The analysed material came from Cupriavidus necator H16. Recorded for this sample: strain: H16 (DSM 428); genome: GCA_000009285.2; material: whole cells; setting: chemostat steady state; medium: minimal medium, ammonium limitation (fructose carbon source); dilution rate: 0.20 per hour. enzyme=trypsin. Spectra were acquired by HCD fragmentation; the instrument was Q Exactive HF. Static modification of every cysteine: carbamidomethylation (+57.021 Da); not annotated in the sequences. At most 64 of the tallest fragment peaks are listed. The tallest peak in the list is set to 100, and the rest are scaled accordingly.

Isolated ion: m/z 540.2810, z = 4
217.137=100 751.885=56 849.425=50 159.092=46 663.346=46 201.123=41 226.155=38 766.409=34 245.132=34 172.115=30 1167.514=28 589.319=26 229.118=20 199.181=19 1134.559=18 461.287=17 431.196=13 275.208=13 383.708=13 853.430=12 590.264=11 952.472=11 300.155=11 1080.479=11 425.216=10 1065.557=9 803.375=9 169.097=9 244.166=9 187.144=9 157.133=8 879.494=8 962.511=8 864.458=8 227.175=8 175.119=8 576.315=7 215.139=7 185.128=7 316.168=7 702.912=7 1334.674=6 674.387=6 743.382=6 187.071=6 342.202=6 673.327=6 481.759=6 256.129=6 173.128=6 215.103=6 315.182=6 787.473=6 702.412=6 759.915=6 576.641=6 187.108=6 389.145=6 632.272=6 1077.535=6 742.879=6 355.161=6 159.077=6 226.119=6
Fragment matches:
y2+ +KK 275.208
y3+ +W 461.287
y4+ +D 576.315
y5+ +S 663.346
y6+ +W 849.425
y6++ 425.216
y7+ +I 962.511
y7++ 481.759
y8+ +D 1077.535
y9+ +G 1134.559
y11+ +SL 1334.674
y13++ +PA 751.885
y15++ +PK 864.458
y15+++ 576.641
b2+ +ML 245.132
b3+ +A 316.168
b4+ +D 431.196
y13-H2O++ 742.879
a2+ 217.137
internal-LA-CO 157.133
internal-AS 159.077
internal-PA 169.097
internal-SL-CO 173.128
internal-LA 185.128
internal-AD 187.071
internal-SL 201.123
internal-PK 226.155
internal-DI 229.118
internal-PAS 256.129
internal-LAD 300.155
internal-WK 315.182
internal-WSD 389.145
immonium W 159.092
y13-H2O++ isotope 743.382
Proposed sequence: MLADPKPASLGDIWSDWKK
Posterior probability: 99%
Alternatives: none
Modifications: none
Elemental formula: C99H152N24O28S
Bonds covered: 13 of 18
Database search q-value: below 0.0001
Source protein: Hypothetical lipoprotein (H16_B2304, Q0JYT8)
Protein's organism: Cupriavidus necator